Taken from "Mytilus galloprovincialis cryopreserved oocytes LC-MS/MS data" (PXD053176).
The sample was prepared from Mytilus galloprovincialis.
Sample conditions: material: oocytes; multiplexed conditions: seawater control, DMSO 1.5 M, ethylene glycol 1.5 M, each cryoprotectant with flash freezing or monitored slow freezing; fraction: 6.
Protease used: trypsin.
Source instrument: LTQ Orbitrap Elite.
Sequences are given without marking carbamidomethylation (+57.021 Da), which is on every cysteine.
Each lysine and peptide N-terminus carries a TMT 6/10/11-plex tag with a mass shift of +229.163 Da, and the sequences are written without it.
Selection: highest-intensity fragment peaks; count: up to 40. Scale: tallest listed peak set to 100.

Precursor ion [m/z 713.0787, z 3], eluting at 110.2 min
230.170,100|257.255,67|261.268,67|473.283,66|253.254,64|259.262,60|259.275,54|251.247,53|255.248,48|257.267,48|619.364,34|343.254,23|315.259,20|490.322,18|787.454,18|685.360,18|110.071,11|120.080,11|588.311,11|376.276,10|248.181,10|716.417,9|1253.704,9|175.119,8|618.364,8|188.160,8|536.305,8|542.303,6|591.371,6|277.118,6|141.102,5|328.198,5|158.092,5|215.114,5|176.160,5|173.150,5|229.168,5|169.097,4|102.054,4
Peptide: IFEPAPPNKPN[+0.9840]GAIGR
Chance of being right: 0.99
Lower-ranked matches: none in contention
Elemental formula: C92[13C]8H159N23[15N]2O26 | Explained intensity: 40% | Bond coverage: 10 of 15 | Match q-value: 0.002 | Protein: RNA helicase (MGAL_10B046676, A0A8B6EDS8) | Measured neutral mass: 2136.214 Da | Residues whose order the peaks leave open: P7-K9, G12-G15
Peaks accounted for:
  175.119 y1
  473.283 y5
  588.311 y6
  685.360 y7
  1253.704 y10
  343.254 b1
  490.322 b2
  619.364 b3
  716.417 b4
  787.454 b5
  158.092 y1-NH3
  215.114 y2-NH3
  328.198 y3-NH3
  315.259 a1
  591.371 a3
  102.054 Imm-E
  120.080 Imm-F
  230.170 tag ion